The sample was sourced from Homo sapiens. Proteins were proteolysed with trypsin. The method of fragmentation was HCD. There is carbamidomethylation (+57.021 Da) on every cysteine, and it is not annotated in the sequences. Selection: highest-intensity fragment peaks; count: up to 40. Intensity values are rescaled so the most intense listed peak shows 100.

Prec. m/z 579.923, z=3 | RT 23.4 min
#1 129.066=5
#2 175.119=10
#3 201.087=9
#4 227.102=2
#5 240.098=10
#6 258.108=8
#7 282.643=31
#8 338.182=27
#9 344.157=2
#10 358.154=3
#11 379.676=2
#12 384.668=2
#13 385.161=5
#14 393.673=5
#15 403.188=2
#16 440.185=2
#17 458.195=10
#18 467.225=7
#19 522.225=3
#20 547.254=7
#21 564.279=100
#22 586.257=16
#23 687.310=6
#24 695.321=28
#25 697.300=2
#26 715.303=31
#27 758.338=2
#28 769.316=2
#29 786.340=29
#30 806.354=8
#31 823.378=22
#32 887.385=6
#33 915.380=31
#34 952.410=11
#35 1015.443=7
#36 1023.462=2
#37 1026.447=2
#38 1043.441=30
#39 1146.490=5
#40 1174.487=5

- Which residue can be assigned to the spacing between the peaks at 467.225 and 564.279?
  Subtraction gives 97.054, which matches the residue mass of proline (P) (97.053).

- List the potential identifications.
  DGREQEAEQMPEYR - almost certain

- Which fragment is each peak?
  y4	564.279
b6	715.303
y4^2+	282.643
b8	915.380
b9	1043.441
b7	786.340
y5	695.321
y2	338.182
y6	823.378
b5	586.257
internal-EQ-18	240.098
y1	175.119
internal-EA	201.087
internal-EQ	258.108
y6-17	806.354
y3	467.225
y4-17	547.254
a9	1015.443
a8	887.385
a6	687.310
b7-17^2+	385.161
b10	1174.487
a10	1146.490
b7^2+	393.673
b9^2+	522.225
b6^2+	358.154
y6-18^2+	403.188
b4-18	440.185
internal-PE	227.102
y8	1023.462
b7-18^2+	384.668
b7-17	769.316